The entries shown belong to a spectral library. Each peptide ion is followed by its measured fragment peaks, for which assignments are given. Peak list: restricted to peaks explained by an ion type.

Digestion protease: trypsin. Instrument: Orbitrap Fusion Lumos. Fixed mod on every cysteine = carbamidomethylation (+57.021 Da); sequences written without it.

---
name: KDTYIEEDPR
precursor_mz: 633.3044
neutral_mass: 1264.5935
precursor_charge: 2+
peak_mz: [136.076, 158.091, 175.119, 226.118, 244.130, 255.144, 272.172, 387.197, 508.236, 593.326, 621.330, 758.364, 994.425, 1137.488]
RelativeIntensity: [11, 2, 15, 5, 6, 8, 100, 3, 6, 4, 5, 5, 12, 6]
ion: ["Y immonium", "y_1-NH3", "y_1", "b_2-H2O", "b_2", "y_2-NH3", "y_2", "y_3", "b_4", "a_5", "b_5", "y_6", "b_8", "y_9"]
Estimated confidence: confident

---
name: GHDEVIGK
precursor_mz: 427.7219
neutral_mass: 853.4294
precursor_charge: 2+
peak_mz: [101.107, 110.071, 129.102, 130.086, 147.113, 167.093, 186.124, 187.108, 195.088, 204.134, 217.082, 229.119, 245.077, 253.093, 292.105, 310.115, 317.219, 344.145, 382.136, 411.161, 416.287, 421.147, 439.157, 481.205, 510.230, 520.215, 538.226, 545.328, 651.311, 660.356, 797.415]
RelativeIntensity: [4, 25, 71, 37, 44, 52, 26, 11, 95, 100, 5, 5, 45, 11, 12, 40, 36, 41, 11, 14, 8, 10, 96, 21, 35, 12, 75, 9, 12, 39, 36]
ion: ["K immonium", "H immonium", "y_1-H2O", "y_1-NH3", "y_1", "a_2", "y_2-H2O", "y_2-NH3", "b_2", "y_2", "internal-DE-CO", "internal-EV", "internal-DE", "internal-HD", "b_3-H2O", "b_3", "y_3", "internal-DEV", "internal-HDE", "a_4", "y_4", "b_4-H2O", "b_4", "internal-HDEV", "a_5", "b_5-H2O", "b_5", "y_5", "b_6", "y_6", "y_7"]
Estimated confidence: confident

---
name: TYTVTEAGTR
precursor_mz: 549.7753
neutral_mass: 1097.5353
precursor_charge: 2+
peak_mz: [136.076, 175.119, 237.123, 265.118, 404.228, 634.316, 733.384, 834.430]
RelativeIntensity: [16, 43, 65, 16, 18, 57, 30, 100]
ion: ["Y immonium", "y_1", "a_2", "b_2", "y_4", "y_6", "y_7", "y_8"]
Estimated confidence: confident

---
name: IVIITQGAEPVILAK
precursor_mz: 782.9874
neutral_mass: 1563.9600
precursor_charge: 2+
peak_mz: [147.113, 169.133, 185.165, 197.128, 199.180, 200.139, 201.123, 212.103, 213.160, 215.139, 218.150, 227.175, 230.114, 258.109, 310.214, 326.245, 331.235, 423.296, 444.318, 640.441, 897.540, 1008.572, 1126.646, 1239.721]
RelativeIntensity: [9, 10, 36, 18, 15, 6, 7, 9, 100, 9, 17, 12, 10, 7, 22, 39, 15, 9, 16, 54, 39, 13, 48, 13]
ion: ["y_1", "internal-PV-CO", "a_2", "internal-PV", "internal-II-CO", "y_2-H2O", "y_2-NH3", "internal-TQ-H2O", "b_2", "internal-IT", "y_2", "internal-II", "internal-TQ", "internal-GAE", "internal-PVI", "b_3", "y_3", "internal-PVIL", "y_4", "y_6", "y_9", "y_10-NH3", "y_11", "y_12"]
Estimated confidence: confident